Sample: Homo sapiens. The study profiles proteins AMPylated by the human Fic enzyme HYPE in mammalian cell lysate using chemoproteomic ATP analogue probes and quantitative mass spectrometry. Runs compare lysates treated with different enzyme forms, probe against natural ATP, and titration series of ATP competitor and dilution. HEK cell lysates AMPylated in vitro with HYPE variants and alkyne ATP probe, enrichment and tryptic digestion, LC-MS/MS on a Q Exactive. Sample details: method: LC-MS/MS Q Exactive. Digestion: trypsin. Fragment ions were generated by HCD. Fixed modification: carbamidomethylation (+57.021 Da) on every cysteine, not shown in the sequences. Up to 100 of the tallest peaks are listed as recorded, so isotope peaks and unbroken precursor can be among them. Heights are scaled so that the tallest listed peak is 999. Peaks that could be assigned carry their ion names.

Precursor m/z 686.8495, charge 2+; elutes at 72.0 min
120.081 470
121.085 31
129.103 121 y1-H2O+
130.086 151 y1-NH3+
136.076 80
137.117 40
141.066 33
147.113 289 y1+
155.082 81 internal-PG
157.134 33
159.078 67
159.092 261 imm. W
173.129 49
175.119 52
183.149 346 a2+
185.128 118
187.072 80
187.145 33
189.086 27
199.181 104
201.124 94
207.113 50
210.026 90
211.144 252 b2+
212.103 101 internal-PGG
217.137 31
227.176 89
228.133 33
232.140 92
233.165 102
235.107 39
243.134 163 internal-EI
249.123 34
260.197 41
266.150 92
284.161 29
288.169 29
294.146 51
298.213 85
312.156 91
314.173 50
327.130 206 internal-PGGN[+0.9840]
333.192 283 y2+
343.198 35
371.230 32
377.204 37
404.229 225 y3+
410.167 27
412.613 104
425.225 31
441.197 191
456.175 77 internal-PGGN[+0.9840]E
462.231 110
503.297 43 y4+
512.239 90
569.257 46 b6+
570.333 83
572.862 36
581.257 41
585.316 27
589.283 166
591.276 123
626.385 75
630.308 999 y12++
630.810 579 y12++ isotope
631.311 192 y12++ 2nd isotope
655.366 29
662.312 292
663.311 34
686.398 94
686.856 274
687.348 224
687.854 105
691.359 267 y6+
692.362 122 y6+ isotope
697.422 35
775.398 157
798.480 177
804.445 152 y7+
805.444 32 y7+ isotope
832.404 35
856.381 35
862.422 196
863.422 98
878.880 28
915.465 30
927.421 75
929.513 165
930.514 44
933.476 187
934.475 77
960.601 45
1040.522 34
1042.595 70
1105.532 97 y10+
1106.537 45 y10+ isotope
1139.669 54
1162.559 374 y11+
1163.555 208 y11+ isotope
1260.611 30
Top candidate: LPGGN[+0.9840]EIGMVAWK
Estimated confidence: secure, 99%
Modified residues: deamidation on N5; Elemental formula: C62H97N15O18S; Precursor mass error: -0.9 ppm; Share of listed intensity explained: 48%; Backbone bonds with an ion: 9 of 12